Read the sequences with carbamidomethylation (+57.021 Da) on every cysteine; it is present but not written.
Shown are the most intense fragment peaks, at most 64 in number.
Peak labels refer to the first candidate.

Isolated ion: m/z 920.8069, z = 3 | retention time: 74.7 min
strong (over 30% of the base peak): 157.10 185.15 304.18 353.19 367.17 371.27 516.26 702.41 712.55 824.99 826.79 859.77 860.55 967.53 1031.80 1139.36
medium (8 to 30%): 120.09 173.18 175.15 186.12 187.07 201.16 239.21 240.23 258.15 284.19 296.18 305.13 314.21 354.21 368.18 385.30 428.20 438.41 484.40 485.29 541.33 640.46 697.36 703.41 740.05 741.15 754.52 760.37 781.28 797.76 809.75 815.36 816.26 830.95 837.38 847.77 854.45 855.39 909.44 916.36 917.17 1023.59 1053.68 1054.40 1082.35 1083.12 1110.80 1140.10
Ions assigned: 175.15 (y1), 304.18 (y2), 516.26 (y4), 702.41 (y6), 815.36 (y7), 1053.68 (y9), 712.55 (y13++), 916.36 (y17++), 1031.80 (y19++), 1082.35 (y20++), 1110.80 (y21++), 1139.36 (y22++), 797.76 (y23+++), 826.79 (y24+++), 185.15 (b2), 284.19 (b3), 371.27 (b4), 484.40 (b5), 541.33 (b6), 854.45 (b18++), 353.19 (b4-H2O), 157.10 (y1-H2O or a2), 859.77 (y25+++ or y16++), 703.41 (y6 isotope), 816.26 (y7 isotope)
Potential peptides:
1. LAVSLGGTETLASHPAAMTHLSVPDER (prob. 99%)
PTMs: none | Molecular formula: C118H194N34O40S | Calculated monoisotopic mass: 2759.3912 Da | Precursor mass error: +2.8 ppm | Explained intensity: 55% | Backbone bonds with an ion: 15 of 26 | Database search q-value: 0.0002 | Protein match: Cystathionine gamma-synthase family protein (N4G62_16595, A0ABU5LUN1) | Location: 383-409 | Residues the ladder does not order: L1-A2, E9-T10, L11-H14, P15-M18, T19-H20, S22-V23, P24-D25

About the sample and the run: The study covers Rhizobium sp. Leaf68 and Sphingomonas sp. Leaf257. Digest: trypsin. For these measurements the instrument was Orbitrap Fusion and fragmentation was done by HCD. Low-resolution MS/MS; allow 0.5 m/z on fragment masses.